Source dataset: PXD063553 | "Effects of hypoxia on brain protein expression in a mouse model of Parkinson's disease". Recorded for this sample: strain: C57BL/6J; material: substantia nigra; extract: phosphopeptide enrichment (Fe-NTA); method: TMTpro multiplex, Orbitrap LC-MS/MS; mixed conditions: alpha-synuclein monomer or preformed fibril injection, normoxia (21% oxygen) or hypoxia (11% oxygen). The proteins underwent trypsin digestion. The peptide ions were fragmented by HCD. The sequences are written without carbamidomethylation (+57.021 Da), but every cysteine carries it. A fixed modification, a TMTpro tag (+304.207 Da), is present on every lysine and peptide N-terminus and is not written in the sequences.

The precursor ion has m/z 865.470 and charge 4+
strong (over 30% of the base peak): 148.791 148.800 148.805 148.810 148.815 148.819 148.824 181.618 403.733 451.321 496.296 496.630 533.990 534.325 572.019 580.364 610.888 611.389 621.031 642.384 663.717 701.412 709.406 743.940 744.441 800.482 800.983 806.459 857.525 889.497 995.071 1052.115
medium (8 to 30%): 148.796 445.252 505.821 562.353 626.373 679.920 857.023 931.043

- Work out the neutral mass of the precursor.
  The calculation (m/z − 1.00728) × 4 returns 3457.851 Da.

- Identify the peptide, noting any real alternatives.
  #1 ICKPLHELIM[+15.9949]QLLEET[+79.9663]PEEK - 0.99

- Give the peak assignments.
  y4 806.459
y1 451.321
y2 580.364
b7^3 iso1 496.630
b8^2 iso1 800.983
b8^3 iso1 534.325
b7^3 496.296
b7^2 iso1 744.441
y3 709.406
y4^2 403.733
b9^2 iso1 857.525
b8^2 800.482
y5-98 889.497
b8^3 533.990
b7^2 743.940
b5^2 iso1 611.389
b5^2 610.888
b9^2 857.023
y2-18 562.353
y5-98^2 445.252
b3^2 505.821

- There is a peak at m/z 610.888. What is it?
  m/z 610.888 represents b5^2, namely the first 5 residues (ICKPL), charge 2+.

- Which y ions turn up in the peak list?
  y1, y2, y3 and y4.

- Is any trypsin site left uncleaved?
  None were missed.

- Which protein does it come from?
  Platelet-activating factor acetylhydrolase IB subunit alpha2 (Pafah1b2, Q61206), residues 205 to 224.